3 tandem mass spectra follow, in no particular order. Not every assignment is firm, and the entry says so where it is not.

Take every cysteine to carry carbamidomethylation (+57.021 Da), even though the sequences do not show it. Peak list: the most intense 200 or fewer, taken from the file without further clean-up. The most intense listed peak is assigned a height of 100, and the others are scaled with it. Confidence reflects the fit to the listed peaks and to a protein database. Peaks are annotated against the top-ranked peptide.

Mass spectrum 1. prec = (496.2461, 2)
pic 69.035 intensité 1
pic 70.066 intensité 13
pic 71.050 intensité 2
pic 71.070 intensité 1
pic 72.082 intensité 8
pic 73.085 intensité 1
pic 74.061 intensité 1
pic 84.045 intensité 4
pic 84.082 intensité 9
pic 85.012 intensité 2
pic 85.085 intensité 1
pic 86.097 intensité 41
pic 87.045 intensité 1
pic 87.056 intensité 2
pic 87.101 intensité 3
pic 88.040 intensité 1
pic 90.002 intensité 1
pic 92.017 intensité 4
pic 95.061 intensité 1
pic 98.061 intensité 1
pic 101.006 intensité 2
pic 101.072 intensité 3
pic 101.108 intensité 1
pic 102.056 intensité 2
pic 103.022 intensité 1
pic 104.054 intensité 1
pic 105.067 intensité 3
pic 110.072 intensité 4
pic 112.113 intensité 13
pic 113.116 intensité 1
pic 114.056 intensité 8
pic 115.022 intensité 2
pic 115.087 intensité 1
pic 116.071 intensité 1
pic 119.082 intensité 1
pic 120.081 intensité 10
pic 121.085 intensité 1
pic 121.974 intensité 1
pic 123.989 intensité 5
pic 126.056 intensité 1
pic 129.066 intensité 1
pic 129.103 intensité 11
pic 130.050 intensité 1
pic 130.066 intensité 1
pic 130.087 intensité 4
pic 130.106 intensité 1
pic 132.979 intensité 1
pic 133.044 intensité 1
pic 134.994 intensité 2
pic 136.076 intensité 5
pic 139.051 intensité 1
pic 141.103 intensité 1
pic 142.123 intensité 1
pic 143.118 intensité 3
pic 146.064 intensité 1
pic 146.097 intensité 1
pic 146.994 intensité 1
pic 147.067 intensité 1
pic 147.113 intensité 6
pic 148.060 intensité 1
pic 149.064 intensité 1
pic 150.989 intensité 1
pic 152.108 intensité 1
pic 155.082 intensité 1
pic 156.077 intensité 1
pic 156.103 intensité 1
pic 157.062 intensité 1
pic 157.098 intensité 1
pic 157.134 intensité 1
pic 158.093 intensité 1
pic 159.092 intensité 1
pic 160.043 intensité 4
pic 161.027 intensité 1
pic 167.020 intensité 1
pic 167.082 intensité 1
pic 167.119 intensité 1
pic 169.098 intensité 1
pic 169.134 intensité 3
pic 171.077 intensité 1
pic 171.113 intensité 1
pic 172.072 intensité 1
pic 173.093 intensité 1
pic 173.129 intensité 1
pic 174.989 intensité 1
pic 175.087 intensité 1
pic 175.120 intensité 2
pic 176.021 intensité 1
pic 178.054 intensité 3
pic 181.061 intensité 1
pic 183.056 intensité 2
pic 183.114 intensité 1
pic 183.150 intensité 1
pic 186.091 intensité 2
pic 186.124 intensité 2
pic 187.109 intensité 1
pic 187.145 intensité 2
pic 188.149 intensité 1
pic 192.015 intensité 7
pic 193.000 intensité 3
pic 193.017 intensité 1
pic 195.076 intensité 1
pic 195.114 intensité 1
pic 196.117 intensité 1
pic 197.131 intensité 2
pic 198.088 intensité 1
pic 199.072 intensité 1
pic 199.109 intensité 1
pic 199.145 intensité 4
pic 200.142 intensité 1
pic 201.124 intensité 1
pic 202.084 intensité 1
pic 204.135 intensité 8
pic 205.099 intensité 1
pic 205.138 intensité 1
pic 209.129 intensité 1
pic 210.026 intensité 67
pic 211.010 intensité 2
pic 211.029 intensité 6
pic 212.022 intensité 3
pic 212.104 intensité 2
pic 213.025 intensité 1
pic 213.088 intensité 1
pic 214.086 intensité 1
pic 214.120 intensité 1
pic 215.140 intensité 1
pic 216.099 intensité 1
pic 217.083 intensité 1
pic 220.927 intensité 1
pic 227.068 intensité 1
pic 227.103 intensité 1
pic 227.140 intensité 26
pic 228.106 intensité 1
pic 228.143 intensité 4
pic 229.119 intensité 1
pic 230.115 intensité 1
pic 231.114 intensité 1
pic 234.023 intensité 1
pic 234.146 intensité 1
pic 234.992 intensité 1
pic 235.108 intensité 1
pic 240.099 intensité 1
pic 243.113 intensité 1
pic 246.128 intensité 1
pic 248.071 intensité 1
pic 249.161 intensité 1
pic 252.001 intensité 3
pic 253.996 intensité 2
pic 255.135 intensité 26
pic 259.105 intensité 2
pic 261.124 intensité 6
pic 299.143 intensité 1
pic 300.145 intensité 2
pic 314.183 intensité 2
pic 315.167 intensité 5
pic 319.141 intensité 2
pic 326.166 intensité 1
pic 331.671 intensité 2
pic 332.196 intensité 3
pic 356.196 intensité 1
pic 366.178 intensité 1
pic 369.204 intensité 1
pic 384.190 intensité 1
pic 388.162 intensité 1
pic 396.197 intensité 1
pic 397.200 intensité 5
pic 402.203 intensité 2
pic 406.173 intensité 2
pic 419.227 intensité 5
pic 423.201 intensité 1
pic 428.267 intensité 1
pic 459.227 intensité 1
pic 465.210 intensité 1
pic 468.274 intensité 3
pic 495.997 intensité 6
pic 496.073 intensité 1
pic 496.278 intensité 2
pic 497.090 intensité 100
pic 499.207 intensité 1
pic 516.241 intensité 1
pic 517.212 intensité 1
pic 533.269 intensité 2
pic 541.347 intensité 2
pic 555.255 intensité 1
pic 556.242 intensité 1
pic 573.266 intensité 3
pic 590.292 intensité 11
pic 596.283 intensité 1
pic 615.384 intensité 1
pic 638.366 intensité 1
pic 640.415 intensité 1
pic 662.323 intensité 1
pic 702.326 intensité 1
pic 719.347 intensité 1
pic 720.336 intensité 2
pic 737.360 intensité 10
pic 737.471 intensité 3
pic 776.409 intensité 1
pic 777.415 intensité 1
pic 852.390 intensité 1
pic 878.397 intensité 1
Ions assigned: 147.113 is y(1) +K; 204.135 is y(2) +G; 332.196 is y(3) +Q; 419.227 is y(4) +S; 533.269 is y(5) +N; 590.292 is y(6) +G; 737.360 is y(7) +F; 852.390 is y(8) +D; 255.135 is b(2) +(+26.02)-LD; 402.203 is b(3) +F; 459.227 is b(4) +G; 573.266 is b(5) +N; 129.103 is y(1)-18; 130.087 is y(1)-17; 186.124 is y(2)-18; 187.109 is y(2)-17; 314.183 is y(3)-18; 315.167 is y(3)-17; 516.241 is y(5)-17; 719.347 is y(7)-18; 720.336 is y(7)-17; 384.190 is b(3)-18; 555.255 is b(5)-18; 556.242 is b(5)-17; 112.113 is a(1); 227.140 is a(2); 172.072 is internal GN; 198.088 is internal SQ-18; 202.084 is internal NS; 205.099 is internal FG; 216.099 is internal SQ; 259.105 is internal GNS; 319.141 is internal FGN; 406.173 is internal FGNS; 84.045 is Imm-Q-17; 84.082 is Imm-K-17; 86.097 is Imm-L/I; 87.056 is Imm-N; 88.040 is Imm-D; 101.072 is Imm-Q; 101.108 is Imm-K; 120.081 is Imm-F; 85.085 is Imm-K-17 iso1; 87.101 is Imm-L/I iso1; 113.116 is a(1) iso1; 121.085 is Imm-F iso1; 205.138 is y(2) iso1; 228.143 is a(2) iso1
Proposed peptide: (+26.02)-LDFGNSQGK (prob. 0.80)
Precursor neutral mass: 990.478 Da

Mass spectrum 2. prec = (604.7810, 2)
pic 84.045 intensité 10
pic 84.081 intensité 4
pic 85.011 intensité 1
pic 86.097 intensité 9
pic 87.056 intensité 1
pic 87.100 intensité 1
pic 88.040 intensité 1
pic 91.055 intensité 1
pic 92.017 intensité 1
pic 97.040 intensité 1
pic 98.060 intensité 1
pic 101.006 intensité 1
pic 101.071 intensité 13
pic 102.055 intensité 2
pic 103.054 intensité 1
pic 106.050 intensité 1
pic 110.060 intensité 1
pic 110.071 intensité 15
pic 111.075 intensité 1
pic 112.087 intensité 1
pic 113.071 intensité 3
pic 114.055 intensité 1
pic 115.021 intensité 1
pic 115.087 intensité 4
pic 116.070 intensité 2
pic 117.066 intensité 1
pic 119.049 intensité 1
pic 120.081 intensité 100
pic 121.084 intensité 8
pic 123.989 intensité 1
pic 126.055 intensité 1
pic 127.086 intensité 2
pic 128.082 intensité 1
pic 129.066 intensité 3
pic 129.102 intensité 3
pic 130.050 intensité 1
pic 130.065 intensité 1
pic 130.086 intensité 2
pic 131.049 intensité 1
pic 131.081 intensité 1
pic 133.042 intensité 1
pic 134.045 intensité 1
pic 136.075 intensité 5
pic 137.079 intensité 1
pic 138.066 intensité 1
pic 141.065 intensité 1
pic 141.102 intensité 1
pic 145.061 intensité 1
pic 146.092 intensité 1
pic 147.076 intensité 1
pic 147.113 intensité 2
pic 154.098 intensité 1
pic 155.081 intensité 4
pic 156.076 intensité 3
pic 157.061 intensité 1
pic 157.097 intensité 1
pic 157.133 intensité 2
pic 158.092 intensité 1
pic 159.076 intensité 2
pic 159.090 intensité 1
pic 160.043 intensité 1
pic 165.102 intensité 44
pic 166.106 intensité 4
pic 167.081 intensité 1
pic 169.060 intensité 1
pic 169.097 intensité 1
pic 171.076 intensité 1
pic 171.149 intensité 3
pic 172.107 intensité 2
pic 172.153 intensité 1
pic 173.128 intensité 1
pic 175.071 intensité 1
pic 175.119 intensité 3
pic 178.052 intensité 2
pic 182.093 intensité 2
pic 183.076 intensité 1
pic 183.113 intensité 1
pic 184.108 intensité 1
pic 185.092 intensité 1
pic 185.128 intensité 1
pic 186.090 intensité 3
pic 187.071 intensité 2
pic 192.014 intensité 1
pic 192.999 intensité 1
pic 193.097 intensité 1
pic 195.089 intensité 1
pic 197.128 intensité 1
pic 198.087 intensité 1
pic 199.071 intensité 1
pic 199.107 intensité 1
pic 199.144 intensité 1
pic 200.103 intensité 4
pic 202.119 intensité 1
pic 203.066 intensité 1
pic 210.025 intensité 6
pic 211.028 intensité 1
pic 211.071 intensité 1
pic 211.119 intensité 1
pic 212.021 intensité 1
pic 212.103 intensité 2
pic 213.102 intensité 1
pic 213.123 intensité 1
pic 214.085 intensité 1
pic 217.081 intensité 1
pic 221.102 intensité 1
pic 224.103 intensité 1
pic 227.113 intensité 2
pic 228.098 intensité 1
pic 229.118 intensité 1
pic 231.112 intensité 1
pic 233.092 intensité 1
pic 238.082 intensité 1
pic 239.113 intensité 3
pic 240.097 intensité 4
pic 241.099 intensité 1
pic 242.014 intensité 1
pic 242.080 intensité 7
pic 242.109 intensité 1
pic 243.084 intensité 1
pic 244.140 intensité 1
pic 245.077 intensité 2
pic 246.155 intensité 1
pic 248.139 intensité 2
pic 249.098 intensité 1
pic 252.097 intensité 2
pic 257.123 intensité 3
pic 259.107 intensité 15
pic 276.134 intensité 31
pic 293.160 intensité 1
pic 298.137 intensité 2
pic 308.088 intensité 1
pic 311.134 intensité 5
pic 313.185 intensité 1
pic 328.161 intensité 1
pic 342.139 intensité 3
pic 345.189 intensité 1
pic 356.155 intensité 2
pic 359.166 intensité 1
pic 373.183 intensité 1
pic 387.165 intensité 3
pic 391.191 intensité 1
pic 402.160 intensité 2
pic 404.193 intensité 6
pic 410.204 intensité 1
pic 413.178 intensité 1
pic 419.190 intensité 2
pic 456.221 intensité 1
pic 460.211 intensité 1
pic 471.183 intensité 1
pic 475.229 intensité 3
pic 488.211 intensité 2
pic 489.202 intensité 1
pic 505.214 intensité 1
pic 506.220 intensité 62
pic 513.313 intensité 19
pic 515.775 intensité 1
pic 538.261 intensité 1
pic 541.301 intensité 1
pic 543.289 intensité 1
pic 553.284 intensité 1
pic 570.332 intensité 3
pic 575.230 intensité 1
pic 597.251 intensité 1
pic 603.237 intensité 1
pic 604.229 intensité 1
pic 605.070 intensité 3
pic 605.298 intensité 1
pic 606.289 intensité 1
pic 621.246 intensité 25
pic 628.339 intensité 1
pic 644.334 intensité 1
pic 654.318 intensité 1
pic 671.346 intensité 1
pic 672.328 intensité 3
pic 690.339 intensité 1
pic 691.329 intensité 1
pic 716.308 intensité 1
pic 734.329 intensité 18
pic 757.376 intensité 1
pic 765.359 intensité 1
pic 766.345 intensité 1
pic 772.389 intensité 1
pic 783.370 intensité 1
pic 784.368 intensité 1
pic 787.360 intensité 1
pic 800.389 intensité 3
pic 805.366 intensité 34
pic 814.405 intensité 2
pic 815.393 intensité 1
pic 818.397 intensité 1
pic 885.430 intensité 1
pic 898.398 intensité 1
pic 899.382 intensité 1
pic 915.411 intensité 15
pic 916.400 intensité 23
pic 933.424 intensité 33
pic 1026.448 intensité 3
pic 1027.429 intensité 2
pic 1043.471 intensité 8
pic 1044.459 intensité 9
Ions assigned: 134.045 is y(1) +D; 419.190 is y(3) +RE; 506.220 is y(4) +S; 621.246 is y(5) +D; 734.329 is y(6) +I; 805.366 is y(7) +A; 933.424 is y(8) +Q; 276.134 is b(2) +FQ; 404.193 is b(3) +Q; 475.229 is b(4) +A; 538.261 is b(9)^2; 245.077 is y(2)-18; 402.160 is y(3)-17; 488.211 is y(4)-18; 787.360 is y(7)-18; 915.411 is y(8)-18; 916.400 is y(8)-17; 1043.471 is y(9)-18; 1044.459 is y(9)-17; 259.107 is b(2)-17; 387.165 is b(3)-17; 248.139 is a(2); 157.133 is internal AI-28; 172.107 is internal QA-28; 175.071 is internal DS-28; 185.128 is internal AI; 200.103 is internal QA; 203.066 is internal DS; 229.118 is internal ID; 244.140 is internal SR; 257.123 is internal QQ; 313.185 is internal QAI; 328.161 is internal QQA; 359.166 is internal DSR; 373.183 is internal SRE; 84.045 is Imm-E-18; 86.097 is Imm-L/I; 88.040 is Imm-D; 101.071 is Imm-Q; 102.055 is Imm-E; 112.087 is Imm-R-17; 120.081 is Imm-F; 87.100 is Imm-L/I iso1; 121.084 is Imm-F iso1
Proposed peptide: FQQAIDSRED (prob. 0.99)
Modified residues: none | Precursor neutral mass: 1207.547 Da

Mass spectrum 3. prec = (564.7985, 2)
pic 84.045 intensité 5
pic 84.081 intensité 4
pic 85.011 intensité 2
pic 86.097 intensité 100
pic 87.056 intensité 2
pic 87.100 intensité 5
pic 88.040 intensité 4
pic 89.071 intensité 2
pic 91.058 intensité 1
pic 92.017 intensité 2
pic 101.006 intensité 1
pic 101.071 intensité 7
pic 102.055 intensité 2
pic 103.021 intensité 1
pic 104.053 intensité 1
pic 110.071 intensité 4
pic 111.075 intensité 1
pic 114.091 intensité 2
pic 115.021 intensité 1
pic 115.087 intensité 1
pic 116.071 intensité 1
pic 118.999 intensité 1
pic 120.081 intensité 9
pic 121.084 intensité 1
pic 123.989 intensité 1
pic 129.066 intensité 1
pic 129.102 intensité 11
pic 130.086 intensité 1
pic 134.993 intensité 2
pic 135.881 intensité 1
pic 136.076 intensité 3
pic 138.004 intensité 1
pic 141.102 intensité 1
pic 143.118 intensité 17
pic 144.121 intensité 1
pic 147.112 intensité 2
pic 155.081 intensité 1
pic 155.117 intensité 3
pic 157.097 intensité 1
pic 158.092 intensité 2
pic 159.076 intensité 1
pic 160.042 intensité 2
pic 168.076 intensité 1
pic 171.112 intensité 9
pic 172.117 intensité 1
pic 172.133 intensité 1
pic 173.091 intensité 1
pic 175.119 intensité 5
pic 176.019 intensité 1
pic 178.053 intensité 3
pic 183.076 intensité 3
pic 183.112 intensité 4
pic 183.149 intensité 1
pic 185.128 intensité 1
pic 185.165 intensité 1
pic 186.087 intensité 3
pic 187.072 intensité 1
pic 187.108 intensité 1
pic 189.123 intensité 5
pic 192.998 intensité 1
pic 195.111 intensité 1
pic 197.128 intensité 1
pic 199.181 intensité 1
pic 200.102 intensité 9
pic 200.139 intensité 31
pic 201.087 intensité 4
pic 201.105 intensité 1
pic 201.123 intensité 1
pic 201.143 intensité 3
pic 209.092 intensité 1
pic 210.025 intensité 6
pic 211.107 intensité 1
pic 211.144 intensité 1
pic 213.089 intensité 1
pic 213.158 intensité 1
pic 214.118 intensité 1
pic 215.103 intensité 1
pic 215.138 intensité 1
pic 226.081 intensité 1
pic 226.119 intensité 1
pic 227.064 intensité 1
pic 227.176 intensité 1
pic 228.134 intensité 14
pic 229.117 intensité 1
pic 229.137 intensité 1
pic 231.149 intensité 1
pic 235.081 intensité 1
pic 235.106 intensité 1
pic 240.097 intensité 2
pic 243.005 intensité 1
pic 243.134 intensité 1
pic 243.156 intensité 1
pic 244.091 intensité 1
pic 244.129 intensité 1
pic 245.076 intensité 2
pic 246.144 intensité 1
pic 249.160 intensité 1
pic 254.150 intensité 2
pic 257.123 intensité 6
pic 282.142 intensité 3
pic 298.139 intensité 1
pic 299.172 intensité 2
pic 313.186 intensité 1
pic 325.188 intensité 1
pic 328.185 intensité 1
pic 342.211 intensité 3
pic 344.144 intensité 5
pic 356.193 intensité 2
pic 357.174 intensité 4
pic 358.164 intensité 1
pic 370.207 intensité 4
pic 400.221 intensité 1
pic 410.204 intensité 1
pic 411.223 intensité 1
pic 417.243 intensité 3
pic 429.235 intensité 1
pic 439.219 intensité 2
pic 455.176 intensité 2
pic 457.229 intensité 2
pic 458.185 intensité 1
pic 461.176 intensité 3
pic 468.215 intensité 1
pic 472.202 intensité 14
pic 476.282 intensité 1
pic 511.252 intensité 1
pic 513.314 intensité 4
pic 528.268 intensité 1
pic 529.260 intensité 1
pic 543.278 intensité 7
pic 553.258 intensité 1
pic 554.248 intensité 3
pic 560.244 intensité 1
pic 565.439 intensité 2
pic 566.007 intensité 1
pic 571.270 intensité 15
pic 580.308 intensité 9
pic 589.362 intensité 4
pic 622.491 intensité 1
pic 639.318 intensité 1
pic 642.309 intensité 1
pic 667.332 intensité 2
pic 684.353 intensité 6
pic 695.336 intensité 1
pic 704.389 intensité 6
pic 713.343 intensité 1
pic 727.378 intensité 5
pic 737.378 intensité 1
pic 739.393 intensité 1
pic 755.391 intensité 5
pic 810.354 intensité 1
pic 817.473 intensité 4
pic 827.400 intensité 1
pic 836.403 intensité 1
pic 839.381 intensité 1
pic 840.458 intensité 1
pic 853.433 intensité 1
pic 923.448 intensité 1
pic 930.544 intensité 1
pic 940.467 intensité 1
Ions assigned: 189.123 is y(2) +AV; 228.134 is b(2) +LN; 357.174 is b(3) +E; 684.353 is b(6) +IVD; 755.391 is b(7) +A; 940.467 is b(9) +AN; 171.112 is y(2)-18; 356.193 is y(4)-18; 642.309 is y(7)-17; 211.107 is b(2)-17; 667.332 is b(6)-17; 737.378 is b(7)-18; 923.448 is b(9)-17; 200.139 is a(2); 257.123 is internal AAN; 328.185 is internal IVD; 457.229 is internal EIVD; 84.045 is Imm-E-18; 86.097 is Imm-L/I; 87.056 is Imm-N; 88.040 is Imm-D; 102.055 is Imm-E; 87.100 is Imm-L/I iso1; 172.117 is y(2)-18 iso1; 229.137 is b(2) iso1
Proposed peptide: LNEIVDAANAV (prob. 0.55)
Precursor neutral mass: 1127.582 Da

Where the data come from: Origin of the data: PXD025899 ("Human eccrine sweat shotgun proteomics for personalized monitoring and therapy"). Organism(s): Homo sapiens. Cleaved with trypsin. For these measurements the instrument was Q Exactive Plus. Peaks come from MaxQuant's processed lists, in which most multiply charged fragments are given as 1+.